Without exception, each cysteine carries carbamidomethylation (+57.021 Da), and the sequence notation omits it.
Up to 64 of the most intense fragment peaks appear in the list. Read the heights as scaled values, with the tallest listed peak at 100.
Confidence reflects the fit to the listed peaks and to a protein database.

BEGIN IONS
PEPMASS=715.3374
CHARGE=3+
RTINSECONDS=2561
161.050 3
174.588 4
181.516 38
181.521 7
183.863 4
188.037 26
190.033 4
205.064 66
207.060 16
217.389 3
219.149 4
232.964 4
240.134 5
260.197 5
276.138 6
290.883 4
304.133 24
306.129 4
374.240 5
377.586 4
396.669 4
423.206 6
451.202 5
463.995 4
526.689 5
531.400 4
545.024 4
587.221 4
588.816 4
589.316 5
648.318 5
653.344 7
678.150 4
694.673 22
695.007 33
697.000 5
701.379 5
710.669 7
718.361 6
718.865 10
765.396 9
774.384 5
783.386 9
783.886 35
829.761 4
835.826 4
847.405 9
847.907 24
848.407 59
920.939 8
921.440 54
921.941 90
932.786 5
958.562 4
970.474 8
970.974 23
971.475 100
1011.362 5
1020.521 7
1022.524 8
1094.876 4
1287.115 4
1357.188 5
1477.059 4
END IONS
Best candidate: GM[Oxidation]VFEEMQRPGTPMYNIK, probability 0.99
Modified residues: oxidation on M2; Elemental formula: C93H146N24O28S3; Mass error: +0.1 ppm; Explained intensity: 22%; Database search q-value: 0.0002; Protein's organism: Chlamydomonas reinhardtii; Neutral mass: 2142.990 Da; Residues whose order the peaks leave open: G1-M2, M7-Q8, P10-T12, P13-Y15, I17-K18
Fragment matches: 205.064 is b2, 304.133 is b3, 718.865 is y12^2 isotope, 765.396 is y6, 847.405 is y14^2, 920.939 is y15^2, 970.474 is y16^2, 1020.521 is y9, 718.361 is y12^2, 276.138 is a3, 423.206 is a4, 260.197 is y2, 589.316 is y10^2 isotope, 240.134 is b3-64, 451.202 is b4, 374.240 is y3, 588.816 is y10^2

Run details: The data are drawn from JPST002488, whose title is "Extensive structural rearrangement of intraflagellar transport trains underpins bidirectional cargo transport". The sample was taken from Chlamydomonas reinhardtii. Sample conditions: strain: CC-4422 (dhc1b-3, mt+); genotype: dhc1b-3 temperature-sensitive dynein-2 heavy chain mutant; material: cilia; treatment: 34 °C for 10 hours, in situ DSSO cross-linking; medium: Tris-acetate-phosphate (TAP); extract: DSSO cross-linked peptides, size exclusion chromatography fraction; fraction: SEC C4. The enzyme used for digestion was trypsin. Tandem mass spectra were obtained on Orbitrap Eclipse.